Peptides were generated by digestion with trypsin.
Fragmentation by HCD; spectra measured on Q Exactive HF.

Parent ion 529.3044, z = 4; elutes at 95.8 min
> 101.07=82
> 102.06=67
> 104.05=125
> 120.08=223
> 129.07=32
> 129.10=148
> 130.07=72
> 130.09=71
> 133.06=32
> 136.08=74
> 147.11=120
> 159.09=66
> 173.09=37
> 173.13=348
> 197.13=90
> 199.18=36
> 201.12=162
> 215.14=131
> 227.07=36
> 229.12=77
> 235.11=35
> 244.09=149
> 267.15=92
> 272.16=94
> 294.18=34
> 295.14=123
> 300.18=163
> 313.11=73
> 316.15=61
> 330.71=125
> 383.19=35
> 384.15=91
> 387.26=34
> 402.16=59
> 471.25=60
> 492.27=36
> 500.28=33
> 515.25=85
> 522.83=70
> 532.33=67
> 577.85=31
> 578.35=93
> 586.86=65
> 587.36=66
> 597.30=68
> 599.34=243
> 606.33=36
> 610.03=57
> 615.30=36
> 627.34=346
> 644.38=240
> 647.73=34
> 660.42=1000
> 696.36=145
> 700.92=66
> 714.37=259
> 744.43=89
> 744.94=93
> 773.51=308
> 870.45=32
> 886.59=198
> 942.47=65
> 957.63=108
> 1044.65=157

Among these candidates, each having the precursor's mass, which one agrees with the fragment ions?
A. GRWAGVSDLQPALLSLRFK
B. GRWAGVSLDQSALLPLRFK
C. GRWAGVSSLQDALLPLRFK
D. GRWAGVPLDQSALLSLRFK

Choice B, GRWAGVSLDQSALLPLRFK. Series b and y, matched ions: 11 for A, 18 for B, 13 for C and 5 for D.

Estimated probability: 99%
Annotated peaks: immonium Q (101.07), immonium F (120.08), AG internal (129.07), y1-H2O (129.10), y1-NH3 (130.09), y1 (147.11), immonium W (159.09), SL-CO internal (173.13), SL internal (201.12), LD internal (229.12), DQ internal (244.09), SAL internal (272.16), y2 (294.18), SLD internal (316.15), y5²⁺ (330.71), y6²⁺ (387.26), DQSA internal (402.16), b4 (471.25), y9²⁺ (522.83), y10-H2O²⁺ (577.85), y10-NH3²⁺ (578.35), y10²⁺ (586.86), y10²⁺ isotope (587.36), a6 (599.34), b6 (627.34), y11²⁺ (644.38), y5 (660.42), b7-H2O (696.36), y12²⁺ (700.92), b7 (714.37), y13²⁺ (744.43), y13²⁺ isotope (744.94), y6 (773.51), y7 (886.59), b9 (942.47), y8 (957.63), y9 (1044.65)